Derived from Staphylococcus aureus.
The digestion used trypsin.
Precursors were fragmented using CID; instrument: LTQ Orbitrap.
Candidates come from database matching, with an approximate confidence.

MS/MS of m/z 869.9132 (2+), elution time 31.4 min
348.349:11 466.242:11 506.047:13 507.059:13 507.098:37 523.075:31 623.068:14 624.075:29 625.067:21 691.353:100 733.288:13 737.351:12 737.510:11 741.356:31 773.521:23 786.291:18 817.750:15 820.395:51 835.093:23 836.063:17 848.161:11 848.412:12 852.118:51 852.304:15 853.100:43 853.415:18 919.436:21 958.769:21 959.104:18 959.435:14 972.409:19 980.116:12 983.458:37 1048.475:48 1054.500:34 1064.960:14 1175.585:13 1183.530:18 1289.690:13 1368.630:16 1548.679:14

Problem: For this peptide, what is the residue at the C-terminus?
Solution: R (arginine).

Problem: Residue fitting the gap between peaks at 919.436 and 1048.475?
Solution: That is a gap of 129.039, so it matches glutamate (E) (residue mass 129.043).

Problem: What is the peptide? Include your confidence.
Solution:
1. AWLGQEAYEPQYGAR, 99%

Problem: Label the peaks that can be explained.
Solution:
mz,ion
466.242,y(4)
691.353,y(6)
741.356,y(13)²⁺
820.395,y(7)
919.436,b(8)
983.458,y(8)
1048.475,b(9)
1054.500,y(9)
1183.530,y(10)
1368.630,y(12)

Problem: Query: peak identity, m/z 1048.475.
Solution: m/z: 1048.475 | Ion: b(9) | Description: the first 9 residues (AWLGQEAYE), charge 1+